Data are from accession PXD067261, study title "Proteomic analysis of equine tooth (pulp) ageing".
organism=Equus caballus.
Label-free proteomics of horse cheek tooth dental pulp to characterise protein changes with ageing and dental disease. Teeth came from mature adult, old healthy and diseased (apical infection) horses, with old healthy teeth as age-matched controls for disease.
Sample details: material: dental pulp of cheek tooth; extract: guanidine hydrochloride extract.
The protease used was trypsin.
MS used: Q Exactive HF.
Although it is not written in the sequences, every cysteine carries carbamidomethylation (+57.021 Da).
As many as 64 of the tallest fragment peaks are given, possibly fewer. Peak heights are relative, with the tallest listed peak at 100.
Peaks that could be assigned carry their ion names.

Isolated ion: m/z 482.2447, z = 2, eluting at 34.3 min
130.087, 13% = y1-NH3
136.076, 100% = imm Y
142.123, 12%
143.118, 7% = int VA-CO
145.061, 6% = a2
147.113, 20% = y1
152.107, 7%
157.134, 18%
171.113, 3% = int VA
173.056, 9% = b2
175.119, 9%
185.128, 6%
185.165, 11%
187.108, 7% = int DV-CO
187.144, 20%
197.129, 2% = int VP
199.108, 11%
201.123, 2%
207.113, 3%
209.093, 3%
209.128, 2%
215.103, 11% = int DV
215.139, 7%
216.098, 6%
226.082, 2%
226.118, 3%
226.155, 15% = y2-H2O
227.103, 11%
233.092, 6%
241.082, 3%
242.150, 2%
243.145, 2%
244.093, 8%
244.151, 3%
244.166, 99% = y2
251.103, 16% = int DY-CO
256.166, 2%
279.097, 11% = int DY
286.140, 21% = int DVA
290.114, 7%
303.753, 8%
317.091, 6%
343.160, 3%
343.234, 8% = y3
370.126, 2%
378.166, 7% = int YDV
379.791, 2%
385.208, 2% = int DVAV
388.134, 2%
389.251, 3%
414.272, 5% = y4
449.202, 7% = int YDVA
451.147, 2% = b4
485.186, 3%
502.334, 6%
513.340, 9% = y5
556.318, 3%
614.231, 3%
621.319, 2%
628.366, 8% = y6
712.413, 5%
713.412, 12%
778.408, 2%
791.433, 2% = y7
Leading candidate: GDYDVAVPK
Confidence in the match: high
Modifications: none
Calculated monoisotopic mass: 962.4709 Da
Share of listed intensity explained: 63%
Bond coverage: 7 of 8
Source protein: AHNAK nucleoprotein (AHNAK, A0A3Q2HJF2)
Organism: Equus caballus
Measured neutral mass: 962.475 Da
Residues the ladder does not order: G1-D2